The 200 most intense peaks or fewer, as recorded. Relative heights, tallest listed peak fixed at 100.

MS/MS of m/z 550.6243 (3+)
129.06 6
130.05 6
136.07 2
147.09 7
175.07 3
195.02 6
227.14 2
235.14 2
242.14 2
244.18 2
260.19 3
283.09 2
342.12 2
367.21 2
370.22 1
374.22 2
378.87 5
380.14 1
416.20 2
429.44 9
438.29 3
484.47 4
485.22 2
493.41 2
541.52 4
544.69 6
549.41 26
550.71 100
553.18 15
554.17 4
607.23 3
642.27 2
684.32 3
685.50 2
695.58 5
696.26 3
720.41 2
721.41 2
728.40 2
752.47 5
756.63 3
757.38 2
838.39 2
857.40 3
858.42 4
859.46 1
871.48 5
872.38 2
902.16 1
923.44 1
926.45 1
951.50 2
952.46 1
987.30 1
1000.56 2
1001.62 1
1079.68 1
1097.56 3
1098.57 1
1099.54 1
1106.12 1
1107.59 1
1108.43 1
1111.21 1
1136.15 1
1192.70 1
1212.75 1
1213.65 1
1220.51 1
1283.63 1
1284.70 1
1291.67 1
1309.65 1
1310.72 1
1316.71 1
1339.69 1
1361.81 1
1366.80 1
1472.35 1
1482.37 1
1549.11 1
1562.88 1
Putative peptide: HGTAADPEDAVRVALK
Match probability: 99%
Competing matches: n/a
Modified residues: none; Precursor error: -1.3 ppm; Bonds covered: 10 of 15; Order not fixed by the main ion series: H1-G2, T3-A4, A10-R12, V13-A14
Annotated peaks:
y1-H2O	129.06
y1	147.09
b2	195.02
y2-H2O	242.14
y2	260.19
b4	367.21
y7 2+	378.87
b5	438.29
parent-H2O 3+	544.69
b6	553.18
b6 13C	554.17
y11 2+	607.23
y12 2+	642.27
b14 2+	695.58
y14 2+	728.40
b15 2+	752.47
y8	871.48
y8 13C	872.38
y9	1000.56
y9 13C	1001.62
y10-H2O	1079.68
y10	1097.56
y10 13C	1098.57
y11	1212.75
y11 13C	1213.65
b12	1220.51
y12	1283.63
y12 13C	1284.70

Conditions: Protein digestion was performed with trypsin. Instrument and fragmentation method: Orbitrap Fusion, HCD. Fragment m/z values are accurate only to about 0.5.